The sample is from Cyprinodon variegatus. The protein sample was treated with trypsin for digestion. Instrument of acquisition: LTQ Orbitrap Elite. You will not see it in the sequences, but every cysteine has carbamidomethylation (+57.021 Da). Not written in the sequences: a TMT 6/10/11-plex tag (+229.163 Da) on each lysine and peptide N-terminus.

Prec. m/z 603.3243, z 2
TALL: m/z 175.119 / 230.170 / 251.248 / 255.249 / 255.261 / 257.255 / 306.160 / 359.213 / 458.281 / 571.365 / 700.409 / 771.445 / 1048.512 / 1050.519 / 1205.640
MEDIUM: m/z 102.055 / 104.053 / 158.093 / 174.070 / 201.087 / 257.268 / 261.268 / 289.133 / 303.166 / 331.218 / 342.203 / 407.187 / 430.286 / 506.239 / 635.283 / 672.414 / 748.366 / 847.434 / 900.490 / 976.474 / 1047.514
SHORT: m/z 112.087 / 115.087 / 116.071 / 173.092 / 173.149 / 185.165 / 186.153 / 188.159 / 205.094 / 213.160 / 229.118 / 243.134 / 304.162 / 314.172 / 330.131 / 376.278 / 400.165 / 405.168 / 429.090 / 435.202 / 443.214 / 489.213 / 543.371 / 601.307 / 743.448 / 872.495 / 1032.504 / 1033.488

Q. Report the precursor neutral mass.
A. 1204.634 Da; that is (m/z − 1.00728) times 2.

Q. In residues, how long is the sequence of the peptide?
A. 8 amino acid residues.

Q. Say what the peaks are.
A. 175.119 -> y1 +R, 306.160 -> y2 +M, 435.202 -> y3 +E, 506.239 -> y4 +A, 635.283 -> y5 +E, 748.366 -> y6 +I, 847.434 -> y7 +V, 359.213 -> b1 +E, 458.281 -> b2 +V, 571.365 -> b3 +I, 700.409 -> b4 +E, 771.445 -> b5 +A, 900.490 -> b6 +E, 158.093 -> y1-NH3, 289.133 -> y2-NH3, 489.213 -> y4-NH3, 331.218 -> a1, 430.286 -> a2, 543.371 -> a3, 672.414 -> a4, 743.448 -> a5, 872.495 -> a6, 1205.640 -> parent, 173.092 -> internal EA-CO, 185.165 -> internal VI-CO, 201.087 -> internal EA, 213.160 -> internal VI, 243.134 -> internal IE, 314.172 -> internal IEA, 330.131 -> internal EAE, 342.203 -> internal VIE, 443.214 -> internal IEAE, 102.055 -> imm(E), 104.053 -> imm(M), 112.087 -> imm(R-NH3), 230.170 -> whole tag

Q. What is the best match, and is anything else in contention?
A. EVIEAEMR
Chance of being right: 0.99

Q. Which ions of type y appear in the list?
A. y1, y2, y3, y4, y5, y6 and y7.